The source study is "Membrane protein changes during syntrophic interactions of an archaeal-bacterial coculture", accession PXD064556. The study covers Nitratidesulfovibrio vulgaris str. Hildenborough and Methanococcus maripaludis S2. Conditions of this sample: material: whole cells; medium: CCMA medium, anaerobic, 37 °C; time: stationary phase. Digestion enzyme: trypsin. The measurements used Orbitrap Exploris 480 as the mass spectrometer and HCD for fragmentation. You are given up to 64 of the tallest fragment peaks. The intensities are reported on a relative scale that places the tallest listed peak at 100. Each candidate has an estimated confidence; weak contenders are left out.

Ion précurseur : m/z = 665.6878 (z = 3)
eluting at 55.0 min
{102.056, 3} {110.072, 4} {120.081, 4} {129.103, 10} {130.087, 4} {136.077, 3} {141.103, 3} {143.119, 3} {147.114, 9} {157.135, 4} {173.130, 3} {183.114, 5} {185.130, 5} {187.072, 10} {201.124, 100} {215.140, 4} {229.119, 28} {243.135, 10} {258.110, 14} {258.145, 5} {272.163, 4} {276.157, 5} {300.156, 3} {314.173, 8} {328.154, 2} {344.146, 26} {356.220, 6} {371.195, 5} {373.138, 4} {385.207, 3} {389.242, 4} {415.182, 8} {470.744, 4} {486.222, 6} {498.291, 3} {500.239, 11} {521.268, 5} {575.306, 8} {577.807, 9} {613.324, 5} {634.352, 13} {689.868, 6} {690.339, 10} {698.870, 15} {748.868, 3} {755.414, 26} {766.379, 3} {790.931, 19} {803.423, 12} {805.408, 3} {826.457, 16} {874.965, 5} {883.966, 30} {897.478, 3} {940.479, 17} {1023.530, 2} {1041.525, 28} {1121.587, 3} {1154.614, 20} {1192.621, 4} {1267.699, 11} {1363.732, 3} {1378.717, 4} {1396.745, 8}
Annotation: y(1) +K 147.114, y(2) +E 276.157, y(3) +L 389.242, y(5) +GE 575.306, y(6) +D 690.339, y(7) +L 803.423, y(8) +H 940.479, y(8)^2 470.744, y(9) +T 1041.525, y(9)^2 521.268, y(10) +L 1154.614, y(10)^2 577.807, y(11) +I 1267.699, y(11)^2 634.352, y(12) +E 1396.745, y(12)^2 698.870, y(13)^2 +L 755.414, y(14)^2 +A 790.931, y(15)^2 +A 826.457, y(16)^2 +D 883.966, b(2) +DL 229.119, b(3) +D 344.146, b(4) +A 415.182, b(5) +A 486.222, b(11) 1192.621, y(1)-H2O 129.103, y(1)-NH3 130.087, y(2)-H2O 258.145, y(9)-H2O 1023.530, y(12)-H2O 1378.717, y(12)-H2O^2 689.868, y(16)-H2O^2 874.965, a(2) 201.124, internal AL-CO 157.135, internal AL 185.130, internal DA 187.072, internal LT 215.140, internal LE 243.135, internal DAA 258.110, internal LDA 300.156, internal ALE 314.173, internal LEI 356.220, internal LDAA 371.195, internal AALE 385.207, immonium E 102.056, immonium H 110.072
Best hit: DLDAALEILTHLDGELEK
Certainty: confident, 99%
PTMs: none
Formula: C87H143N21O32
Theoretical neutral mass: 1994.0208 Da
Mass error: +10.4 ppm
Share of listed intensity explained: 89%
Cleavages seen: 15 of 17
Protein: H(2)-forming methylenetetrahydromethanopterin dehydrogenase related protein (hmdII, Q6LWJ3)
Location: 280-297
Taxon: Methanococcus maripaludis
Order not fixed by the main ion series: D1-L2, G14-E15